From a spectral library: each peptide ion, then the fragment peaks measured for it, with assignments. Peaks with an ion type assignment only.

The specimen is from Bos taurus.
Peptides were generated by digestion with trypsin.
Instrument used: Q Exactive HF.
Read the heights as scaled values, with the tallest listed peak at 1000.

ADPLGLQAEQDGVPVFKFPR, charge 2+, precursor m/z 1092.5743
* 999.540/1000 y18++
* 890.529/757 y7
* 1489.796/606 y13
* 1046.613/574 y9
* 1617.829/422 y14
* 1161.634/324 y10
* 272.170/316 y2
* 695.376/288 b7
* 1418.734/271 y12
* 567.313/268 b6
* 694.400/229 y5
* 419.235/222 y3
* 1289.684/200 y11
* 547.328/188 y4
* 809.412/142 y14++
Conf.: confident, 99%

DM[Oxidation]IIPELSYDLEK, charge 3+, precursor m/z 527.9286
* 376.151/1000 b3
* 136.076/843 imm(Y)
* 263.069/504 b2
* 489.238/501 b4
* 754.357/488 y6
* 173.129/350 internal-LS-CO
* 147.113/316 y1
* 366.129/296 internal-SYD
* 667.335/278 y5
* 867.449/268 y7
* 504.267/262 y4
* 201.123/214 internal-LS
* 461.241/162 a4
Conf.: confident, 99%

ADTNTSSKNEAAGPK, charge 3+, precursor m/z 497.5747
* 129.102/1000 y1-H2O
* 652.822/957 y13++
* 701.835/737 y14-NH3++
* 187.071/622 b2
* 545.282/607 y11++
* 159.076/592 a2
* 217.082/573 internal-DT
* 701.343/531 y14-H2O++
* 189.087/485 internal-TS
* 602.303/460 y12++
* 147.112/445 y1
* 710.334/438 y14++
* 171.076/410 internal-TS-H2O
* 686.341/368 y7
* 216.097/286 internal-TN
* 988.501/268 y10
* 643.827/264 y13-H2O++
* 901.474/253 y9
* 130.086/203 y1-NH3
* 593.297/191 y12-H2O++
* 244.166/188 y2
* 644.812/179 y13-NH3++ isotope
* 644.312/174 y13-NH3++
* 443.257/170 y5
* 301.187/168 y3
* 491.575/167 parent-H2O+++
* 199.070/160 internal-DT-H2O
* 659.273/156 b7-H2O
* 536.271/133 y11-H2O++
Conf.: confident, 99%

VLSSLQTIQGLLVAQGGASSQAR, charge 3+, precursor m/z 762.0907
* 733.358/1000 y8
* 861.417/611 y9
* 932.454/606 y10
* 676.336/295 y7
* 1027.573/233 b10
* 185.165/221 a2
* 1031.525/205 y11
* 1140.658/198 b11
* 548.274/180 y5
* 175.119/180 y1
* 213.159/174 b2
* 844.388/110 y9-NH3
* 422.205/105 y9-H2O++
* 619.315/101 y6
* 171.113/97 internal-GL
* 461.245/91 y4
* 1144.604/74 y12
* 200.104/70 internal-AQ
* 824.480/61 b8-H2O
* 186.088/50 internal-QG
* 242.150/47 internal-LQ
* 610.357/45 b6-H2O
* 412.256/44 internal-IQGL
* 299.170/40 internal-IQG
Conf.: confident, 99%

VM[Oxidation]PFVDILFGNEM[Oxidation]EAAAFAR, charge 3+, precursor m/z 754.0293
* 459.224/1000 internal-PFVD
* 818.412/988 b7
* 535.298/748 y5
* 735.379/671 y7
* 606.339/621 y6
* 464.261/558 y4
* 1182.517/547 y11
* 247.111/506 b2
* 1118.521/467 y11-CH4SO
* 393.225/466 y3
* 882.411/460 y8
* 572.308/428 internal-PFVDI
* 245.128/427 internal-PF
* 175.119/390 y1
* 246.156/370 y2
* 931.493/331 b8
* 1265.585/301 y12-CH4SO
* 344.198/280 internal-PFV
* 705.326/275 b6
* 217.133/260 internal-PF-CO
* 1329.584/253 y12
* 685.392/233 internal-PFVDIL
* 1165.487/207 y11-NH3
* 491.234/193 b4
* 947.460/188 y9-CH4SO
* 1061.504/174 y10-CH4SO
* 1125.505/150 y10
* 1011.458/147 y9
* 590.301/127 b5
* 277.085/117 internal-EM[Oxidation]
* 259.074/116 internal-EM[Oxidation]-H2O
* 993.446/112 y9-H2O
* 1378.671/107 b12
* 665.295/100 y12++
* 342.202/98 internal-DIL
* 201.124/97 internal-DI-CO
* 1312.570/93 y12-NH3
* 463.236/92 a4
* 717.366/91 y7-H2O
* 1442.676/86 y13
* 328.186/86 internal-VDI
* 229.118/85 internal-DI
* 656.791/84 y12-NH3++
* 790.414/76 a7
Conf.: confident, 99%

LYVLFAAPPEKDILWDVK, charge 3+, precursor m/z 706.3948
* 277.155/1000 b2
* 670.366/986 y11++
* 249.160/957 a2
* 1339.730/423 y11
* 376.224/372 b3
* 246.182/344 y2
* 815.440/260 y14++ isotope
* 185.165/243 internal-VL-CO
* 814.940/215 y14++
* 332.198/202 internal-LFA
* 213.160/187 internal-VL
* 871.485/184 y15++
* 1242.669/170 y10
* 199.181/162 internal-IL-CO
* 921.017/147 y16++
* 261.160/143 internal-LF
* 147.113/141 y1
* 219.113/139 internal-FA
* 621.838/120 y10++
* 233.165/102 internal-LF-CO
* 741.402/99 y13++
* 290.149/97 internal-FAA
* 361.212/92 y3
* 227.175/90 internal-IL
* 547.289/88 y4
* 159.092/88 imm(W)
* 235.144/74 internal-YV-CO
* 360.229/70 internal-VLF
* 773.462/70 y6
* 1410.760/63 y12
* 263.141/62 internal-YV
* 403.232/62 internal-LFAA
* 1481.795/53 y13
* 169.097/48 internal-AP
Conf.: confident, 99%